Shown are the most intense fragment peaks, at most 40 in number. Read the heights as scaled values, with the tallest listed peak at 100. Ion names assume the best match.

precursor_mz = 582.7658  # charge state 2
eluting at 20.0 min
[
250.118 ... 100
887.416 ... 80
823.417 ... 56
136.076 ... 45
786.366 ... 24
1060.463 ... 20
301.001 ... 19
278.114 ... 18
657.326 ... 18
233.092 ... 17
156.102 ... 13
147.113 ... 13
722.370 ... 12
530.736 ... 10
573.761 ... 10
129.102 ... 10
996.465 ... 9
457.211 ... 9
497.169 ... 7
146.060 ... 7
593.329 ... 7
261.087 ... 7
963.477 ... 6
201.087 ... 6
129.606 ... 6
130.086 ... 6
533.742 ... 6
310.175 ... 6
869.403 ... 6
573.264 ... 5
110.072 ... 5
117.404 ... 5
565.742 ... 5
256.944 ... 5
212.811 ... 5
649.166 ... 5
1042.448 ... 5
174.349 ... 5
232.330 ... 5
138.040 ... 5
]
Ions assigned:
- 147.11: y1 +K
- 310.18: y2 +Y
- 457.21: y3 +M(ox)
- 657.33: y4 +K(lac)
- 786.37: y5 +E
- 887.42: y6 +T
- 278.11: b2 +NY
- 129.10: y1-18
- 130.09: y1-17
- 593.33: y4-64
- 722.37: y5-64
- 823.42: y6-64
- 869.40: y6-18
- 261.09: b2-17
- 250.12: a2
- 573.76: precursor-18^2+
- 136.08: Y immonium
Sequence: NYTEK(lac)M(ox)YK (prob. 90%)
Mods: lactylation on K5 and oxidation on M6
Chemical formula: C51H77N11O18S
Theoretical neutral mass: 1163.5169 Da
Error: +0.1 ppm
Intensity explained: 70%
Backbone bonds with an ion: 6 of 7
Order not shown by the fragments: N1-Y2

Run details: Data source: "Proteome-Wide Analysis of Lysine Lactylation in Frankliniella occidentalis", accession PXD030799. This sample is of Frankliniella sp. BIOUG14947-G11 origin. Conditions of this sample: material: whole insect; extract: anti-lactyllysine immunoaffinity enrichment. Protein cleavage by trypsin. Fragmentation by HCD; spectra measured on Q Exactive HF.